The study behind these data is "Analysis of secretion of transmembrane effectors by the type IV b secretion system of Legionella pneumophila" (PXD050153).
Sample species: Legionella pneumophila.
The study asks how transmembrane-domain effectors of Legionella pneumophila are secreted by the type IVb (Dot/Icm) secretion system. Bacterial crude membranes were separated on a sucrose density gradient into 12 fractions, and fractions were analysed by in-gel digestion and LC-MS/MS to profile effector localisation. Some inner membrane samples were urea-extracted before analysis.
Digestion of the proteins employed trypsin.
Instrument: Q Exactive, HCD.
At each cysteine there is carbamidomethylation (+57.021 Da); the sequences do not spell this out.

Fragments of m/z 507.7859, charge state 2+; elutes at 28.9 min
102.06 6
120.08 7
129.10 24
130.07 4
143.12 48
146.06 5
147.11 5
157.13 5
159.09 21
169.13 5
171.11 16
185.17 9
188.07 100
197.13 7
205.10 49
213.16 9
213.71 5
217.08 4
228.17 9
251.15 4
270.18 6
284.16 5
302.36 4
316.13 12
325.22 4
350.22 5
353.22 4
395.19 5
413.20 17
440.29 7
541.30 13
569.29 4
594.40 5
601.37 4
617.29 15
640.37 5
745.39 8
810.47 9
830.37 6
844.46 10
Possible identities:
1. GIVKPVSEW - 99%
Mods: none
Molecular formula: C48H75N11O13
Calculated mass: 1013.5546 Da
Precursor error: +2.6 ppm
Backbone bonds with an ion: 5 of 8
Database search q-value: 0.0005
Neutral mass: 1013.557 Da
Cleavage: one end was not made by the enzyme
What each peak is: 102.06 [immonium E]; 143.12 [a2+]; 159.09 [immonium W]; 169.13 [internal PV-CO]; 171.11 [b2+]; 185.17 [internal IV-CO]; 197.13 [internal PV]; 205.10 [y1+]; 213.16 [internal IV]; 217.08 [internal SE]; 228.17 [internal VK]; 270.18 [b3+]; 284.16 [internal PVS]; 316.13 [y2-H2O+]; 325.22 [internal VKP]; 413.20 [internal PVSE]; 594.40 [b6+]; 617.29 [y5+]; 745.39 [y6+]; 810.47 [b8+]; 844.46 [y7+]